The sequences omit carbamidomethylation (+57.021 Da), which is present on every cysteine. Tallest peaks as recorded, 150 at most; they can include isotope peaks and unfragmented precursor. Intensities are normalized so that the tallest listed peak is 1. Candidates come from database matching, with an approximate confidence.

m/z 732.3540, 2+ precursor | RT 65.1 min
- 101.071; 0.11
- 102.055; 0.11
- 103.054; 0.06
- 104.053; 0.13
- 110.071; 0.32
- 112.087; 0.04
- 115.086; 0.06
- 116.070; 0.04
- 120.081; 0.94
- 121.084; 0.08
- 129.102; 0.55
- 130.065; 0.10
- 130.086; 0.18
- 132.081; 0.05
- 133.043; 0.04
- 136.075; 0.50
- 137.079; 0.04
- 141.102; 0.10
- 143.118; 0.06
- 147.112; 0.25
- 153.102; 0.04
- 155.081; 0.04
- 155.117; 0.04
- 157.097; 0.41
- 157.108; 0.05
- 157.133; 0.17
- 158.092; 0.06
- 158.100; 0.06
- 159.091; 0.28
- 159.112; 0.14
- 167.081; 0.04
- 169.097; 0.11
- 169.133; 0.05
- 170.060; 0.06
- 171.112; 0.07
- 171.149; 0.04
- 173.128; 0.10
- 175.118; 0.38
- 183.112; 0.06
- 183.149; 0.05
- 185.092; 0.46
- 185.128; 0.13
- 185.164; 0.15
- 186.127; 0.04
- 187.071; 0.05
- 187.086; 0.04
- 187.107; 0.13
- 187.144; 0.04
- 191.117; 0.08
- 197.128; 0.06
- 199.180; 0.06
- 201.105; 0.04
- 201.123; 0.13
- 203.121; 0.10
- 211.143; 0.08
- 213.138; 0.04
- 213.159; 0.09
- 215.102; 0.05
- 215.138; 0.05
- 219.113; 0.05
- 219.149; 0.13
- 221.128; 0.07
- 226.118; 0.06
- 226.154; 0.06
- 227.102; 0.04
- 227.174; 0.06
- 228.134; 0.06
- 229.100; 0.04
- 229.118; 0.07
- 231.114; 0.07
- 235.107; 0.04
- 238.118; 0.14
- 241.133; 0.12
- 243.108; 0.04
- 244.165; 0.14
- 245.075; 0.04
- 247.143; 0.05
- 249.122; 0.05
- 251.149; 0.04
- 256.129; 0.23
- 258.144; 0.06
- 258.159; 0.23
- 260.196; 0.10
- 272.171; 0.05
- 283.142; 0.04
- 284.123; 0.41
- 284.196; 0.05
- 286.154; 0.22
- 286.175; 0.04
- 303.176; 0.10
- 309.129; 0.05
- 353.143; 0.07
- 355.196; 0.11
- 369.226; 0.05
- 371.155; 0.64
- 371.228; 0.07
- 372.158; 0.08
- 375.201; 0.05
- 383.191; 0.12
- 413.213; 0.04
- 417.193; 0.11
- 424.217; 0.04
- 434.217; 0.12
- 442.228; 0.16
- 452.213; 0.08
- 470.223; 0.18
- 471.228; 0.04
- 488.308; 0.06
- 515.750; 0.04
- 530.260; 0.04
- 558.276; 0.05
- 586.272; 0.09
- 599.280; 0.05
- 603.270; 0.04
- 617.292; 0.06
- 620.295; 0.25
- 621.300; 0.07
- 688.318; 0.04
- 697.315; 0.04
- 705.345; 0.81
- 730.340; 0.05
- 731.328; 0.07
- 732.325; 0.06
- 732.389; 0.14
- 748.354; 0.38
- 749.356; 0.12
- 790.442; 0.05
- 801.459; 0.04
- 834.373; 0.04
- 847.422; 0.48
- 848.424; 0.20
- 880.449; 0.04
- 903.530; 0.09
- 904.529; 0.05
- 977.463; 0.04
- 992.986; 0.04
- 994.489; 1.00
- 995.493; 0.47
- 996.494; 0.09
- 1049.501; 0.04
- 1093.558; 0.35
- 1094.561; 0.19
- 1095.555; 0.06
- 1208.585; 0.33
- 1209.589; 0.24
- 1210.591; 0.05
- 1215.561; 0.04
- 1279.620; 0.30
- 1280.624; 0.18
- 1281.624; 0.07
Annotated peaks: 175.118 y(1) +R | 303.176 y(2) +Q | 434.217 y(3) +M | 620.295 y(4) +W | 748.354 y(5) +Q | 847.422 y(6) +V | 424.217 y(6)++ | 994.489 y(7) +F | 1093.558 y(8) +V | 1208.585 y(9) +D | 1279.620 y(10) +A | 185.092 b(2) +SP | 256.129 b(3) +A | 371.155 b(4) +D | 470.223 b(5) +V | 617.292 b(6) +F | 157.108 y(1)-H2O | 158.092 y(1)-NH3 | 417.193 y(3)-NH3 | 603.270 y(4)-NH3 | 977.463 y(7)-NH3 | 167.081 b(2)-H2O | 238.118 b(3)-H2O | 353.143 b(4)-H2O | 452.213 b(5)-H2O | 599.280 b(6)-H2O | 157.097 a(2) | 228.134 a(3) | 442.228 a(5) | 141.102 internal-PA-CO | 169.097 internal-PA | 187.071 internal-AD | 187.107 internal-DV-CO | 215.102 internal-DV | 219.149 internal-VF-CO | 247.143 internal-VF | 284.123 internal-PAD | 375.201 internal-FVQ | 383.191 internal-PADV | 530.260 internal-PADVF | 101.071 imm. Q | 104.053 imm. M | 112.087 imm. R-NH3 | 120.081 imm. F | 159.091 imm. W | 121.084 imm. F isotope | 372.158 b(4) isotope | 471.228 b(5) isotope | 621.300 y(4) isotope | 749.356 y(5) isotope | 848.424 y(6) isotope | 995.493 y(7) isotope | 996.494 y(7) 2nd isotope | 1094.561 y(8) isotope | 1095.555 y(8) 2nd isotope | 1209.589 y(9) isotope | 1210.591 y(9) 2nd isotope | 1280.624 y(10) isotope | 1281.624 y(10) 2nd isotope
Best match: SPADVFVQWMQR, near certain
Termini: one end was not made by the enzyme; Stretches of unproven order: S1-P2

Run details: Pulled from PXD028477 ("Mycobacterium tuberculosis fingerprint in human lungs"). The study's record names Homo sapiens and Mycobacterium tuberculosis H37Rv. Conditions of this sample: material: exhaled breath condensate; extract: total protein, trypsin digest. Digest: trypsin. For these measurements the instrument was Q Exactive HF-X.